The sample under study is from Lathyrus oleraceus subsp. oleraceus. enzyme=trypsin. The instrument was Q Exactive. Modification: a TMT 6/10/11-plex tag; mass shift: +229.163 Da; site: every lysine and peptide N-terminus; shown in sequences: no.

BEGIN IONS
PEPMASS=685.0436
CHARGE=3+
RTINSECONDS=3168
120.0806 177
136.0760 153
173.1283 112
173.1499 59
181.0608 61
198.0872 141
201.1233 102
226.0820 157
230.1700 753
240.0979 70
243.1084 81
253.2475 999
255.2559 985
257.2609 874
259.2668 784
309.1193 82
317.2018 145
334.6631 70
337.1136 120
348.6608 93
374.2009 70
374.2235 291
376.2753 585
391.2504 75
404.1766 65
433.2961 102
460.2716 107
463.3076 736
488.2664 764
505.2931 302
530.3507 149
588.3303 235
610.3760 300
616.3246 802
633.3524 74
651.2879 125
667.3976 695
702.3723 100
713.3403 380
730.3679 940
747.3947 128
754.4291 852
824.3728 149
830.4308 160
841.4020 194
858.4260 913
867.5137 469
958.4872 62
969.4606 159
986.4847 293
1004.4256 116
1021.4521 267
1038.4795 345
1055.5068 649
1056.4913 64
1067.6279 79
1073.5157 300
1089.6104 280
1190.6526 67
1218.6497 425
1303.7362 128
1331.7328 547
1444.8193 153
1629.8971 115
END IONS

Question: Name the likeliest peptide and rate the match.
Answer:
* SGNQNQQSILSGFSK - 0.99

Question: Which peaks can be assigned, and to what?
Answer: 376.2753 y1, 463.3076 y2, 610.3760 y3, 667.3976 y4, 754.4291 y5, 867.5137 y6, 1067.6279 y8, 317.2018 b1, 374.2235 b2, 488.2664 b3, 616.3246 b4, 730.3679 b5, 858.4260 b6, 986.4847 b7, 1073.5157 b8, 713.3403 b5-NH3, 841.4020 b6-NH3, 969.4606 b7-NH3, 1055.5068 b8-H2O, 1056.4913 b8-NH3, 460.2716 a3, 588.3303 a4, 702.3723 a5, 830.4308 a6, 958.4872 a7, 173.1283 internal SI-CO, 201.1233 internal SI, 243.1084 internal NQ, 120.0806 immonium F, 230.1700 cleaved tag